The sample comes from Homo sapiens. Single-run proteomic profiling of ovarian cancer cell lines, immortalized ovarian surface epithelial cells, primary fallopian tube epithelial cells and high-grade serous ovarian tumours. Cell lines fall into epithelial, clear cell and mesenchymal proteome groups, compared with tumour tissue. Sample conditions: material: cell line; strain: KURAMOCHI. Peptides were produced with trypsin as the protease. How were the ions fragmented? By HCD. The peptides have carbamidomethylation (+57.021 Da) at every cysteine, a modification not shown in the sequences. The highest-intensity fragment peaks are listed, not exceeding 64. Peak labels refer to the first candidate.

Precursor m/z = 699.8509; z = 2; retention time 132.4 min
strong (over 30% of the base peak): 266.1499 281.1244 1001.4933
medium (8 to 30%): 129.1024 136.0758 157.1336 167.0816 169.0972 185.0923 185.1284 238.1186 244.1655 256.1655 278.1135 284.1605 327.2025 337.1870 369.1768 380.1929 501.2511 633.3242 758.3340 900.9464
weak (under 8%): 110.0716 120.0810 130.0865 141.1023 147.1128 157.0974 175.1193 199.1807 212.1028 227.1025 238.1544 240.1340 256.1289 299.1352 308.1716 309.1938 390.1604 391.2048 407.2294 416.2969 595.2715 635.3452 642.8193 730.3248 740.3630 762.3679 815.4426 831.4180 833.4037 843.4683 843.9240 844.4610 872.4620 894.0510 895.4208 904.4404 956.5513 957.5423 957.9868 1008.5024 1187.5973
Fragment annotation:
147.11,y(1) +K
244.17,y(2) +P
407.23,y(3) +Y
633.32,y(5) +PE
762.37,y(6) +E
833.40,y(7) +A
904.44,y(8) +A
1001.49,y(9) +P
501.25,y(9)++
1187.60,y(11) +SV
212.10,b(2) +(+43.01)-AP
299.14,b(3) +S
129.10,y(1)-H2O
130.09,y(1)-NH3
281.12,b(3)-H2O
380.19,b(4)-H2O
141.10,internal PA-CO
157.10,internal PS-CO
167.08,internal PS-H2O
169.10,internal PA
185.09,internal PS
227.10,internal EP
240.13,internal PAA
266.15,internal PSV-H2O
284.16,internal PSV
369.18,internal PAAE
595.27,internal PAAEPE
136.08,imm Y
Call: (+43.01)-APSVPAAEPEYPK, 0.99
PTMs: carbamylation on the N-terminus
Error: +3.3 ppm
Explained intensity: 67%
Backbone bonds with an ion: 10 of 12
Precursor neutral mass: 1397.687 Da